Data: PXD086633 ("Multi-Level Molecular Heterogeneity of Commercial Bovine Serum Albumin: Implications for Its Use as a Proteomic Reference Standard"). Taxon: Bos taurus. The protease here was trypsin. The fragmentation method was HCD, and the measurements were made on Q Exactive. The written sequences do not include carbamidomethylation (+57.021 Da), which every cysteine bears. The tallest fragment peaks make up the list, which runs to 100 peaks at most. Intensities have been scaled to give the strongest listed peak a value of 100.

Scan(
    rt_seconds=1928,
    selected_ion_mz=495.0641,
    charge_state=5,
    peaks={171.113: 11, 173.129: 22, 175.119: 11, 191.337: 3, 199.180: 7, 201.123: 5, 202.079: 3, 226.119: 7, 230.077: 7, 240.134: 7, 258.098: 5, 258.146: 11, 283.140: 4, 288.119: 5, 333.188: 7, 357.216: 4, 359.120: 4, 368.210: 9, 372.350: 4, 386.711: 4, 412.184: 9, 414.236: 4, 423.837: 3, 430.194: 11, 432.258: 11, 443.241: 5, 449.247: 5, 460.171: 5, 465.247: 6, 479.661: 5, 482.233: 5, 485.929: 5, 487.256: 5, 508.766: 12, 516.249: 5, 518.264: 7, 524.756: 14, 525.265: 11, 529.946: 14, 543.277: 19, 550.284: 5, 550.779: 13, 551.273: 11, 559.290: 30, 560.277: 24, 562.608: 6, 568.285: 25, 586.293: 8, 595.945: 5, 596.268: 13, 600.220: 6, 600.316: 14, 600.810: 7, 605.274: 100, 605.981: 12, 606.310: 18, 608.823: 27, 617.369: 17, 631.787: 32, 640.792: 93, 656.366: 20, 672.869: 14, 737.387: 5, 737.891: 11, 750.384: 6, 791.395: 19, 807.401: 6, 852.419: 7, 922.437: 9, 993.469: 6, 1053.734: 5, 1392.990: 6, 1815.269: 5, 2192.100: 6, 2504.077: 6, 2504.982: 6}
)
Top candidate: GDKELLIDNEKVTSGHTTTTRR (0.99)
Monoisotopic mass: 2470.2776 Da; Precursor error: +2.6 ppm; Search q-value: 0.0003; Taxon: Bos taurus; Neutral mass: 2470.284 Da; Order not fixed by the main ion series: G1-E4, G15-H16, T17-R21
Fragment assignments: y1+ (175.119); b3-H2O+ (283.140); int EKV (357.216); int DNE (359.120); y6++ (368.210); b4-H2O+ (412.184); b4+ (430.194); y8++ (465.247); b13+++ (485.929); y9++ (508.766); b5-H2O+ (525.265); y14+++ (529.946); b5+ (543.277); y10-H2O++ (550.284); y10-NH3++ (550.779); y10++ (559.290); y15+++ (568.285); y11-NH3++ (600.316); y16+++ (605.981); y16+++ 13C (606.310); y11++ (608.823); b6+ (656.366); y12++ (672.869); y13++ (737.387)